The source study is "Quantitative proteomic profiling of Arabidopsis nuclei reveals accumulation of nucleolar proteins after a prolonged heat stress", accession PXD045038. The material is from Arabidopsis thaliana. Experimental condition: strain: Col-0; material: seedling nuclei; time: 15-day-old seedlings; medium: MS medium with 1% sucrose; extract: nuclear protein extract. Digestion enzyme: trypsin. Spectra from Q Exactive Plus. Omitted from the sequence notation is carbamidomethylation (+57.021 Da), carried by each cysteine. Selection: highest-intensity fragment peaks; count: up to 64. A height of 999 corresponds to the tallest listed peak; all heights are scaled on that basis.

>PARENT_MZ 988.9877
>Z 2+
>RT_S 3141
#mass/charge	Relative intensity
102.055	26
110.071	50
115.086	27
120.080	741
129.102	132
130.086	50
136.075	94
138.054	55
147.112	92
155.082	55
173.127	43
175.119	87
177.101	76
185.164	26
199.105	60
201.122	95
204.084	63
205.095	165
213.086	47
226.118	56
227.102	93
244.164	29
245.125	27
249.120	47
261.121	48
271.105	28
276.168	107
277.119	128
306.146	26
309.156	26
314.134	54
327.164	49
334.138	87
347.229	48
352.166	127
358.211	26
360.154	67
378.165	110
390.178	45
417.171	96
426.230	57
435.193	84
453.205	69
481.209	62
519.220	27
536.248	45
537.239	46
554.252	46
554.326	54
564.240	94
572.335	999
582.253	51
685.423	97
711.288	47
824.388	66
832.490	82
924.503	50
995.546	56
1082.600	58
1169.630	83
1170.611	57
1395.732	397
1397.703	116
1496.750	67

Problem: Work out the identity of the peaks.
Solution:
- 147.112: y1
- 347.229: y3
- 572.335: y6
- 685.423: y7
- 832.490: y8
- 995.546: y9
- 1082.600: y10
- 1169.630: y11
- 1395.732: y13
- 1496.750: y14
- 205.095: b2
- 352.166: b3
- 481.209: b4
- 582.253: b5
- 129.102: y1-H2O
- 130.086: y1-NH3
- 554.326: y6-H2O
- 564.240: b5-H2O
- 177.101: a2
- 155.082: PG internal
- 173.127: TV-CO internal
- 199.105: TP internal
- 201.122: TV internal
- 226.118: PGA internal
- 227.102: PE internal
- 277.119: FE internal
- 314.134: PES internal
- 327.164: PGAT internal
- 334.138: GFE internal
- 358.211: FIP internal
- 360.154: FET-H2O internal
- 378.165: FET internal
- 102.055: imm E
- 120.080: imm F
- 136.075: imm Y

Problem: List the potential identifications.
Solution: FGFETPESSYFIPGATVK
Assignment confidence: 0.99

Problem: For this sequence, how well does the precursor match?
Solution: Calculation gives m/z 988.9856, hence an error of +2.1 ppm.

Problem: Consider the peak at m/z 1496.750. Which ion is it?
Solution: Peak m/z 1496.750 -> y14: the last 14 residues (TPESSYFIPGATVK), charge 1+.

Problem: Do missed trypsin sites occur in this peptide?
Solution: Zero missed sites.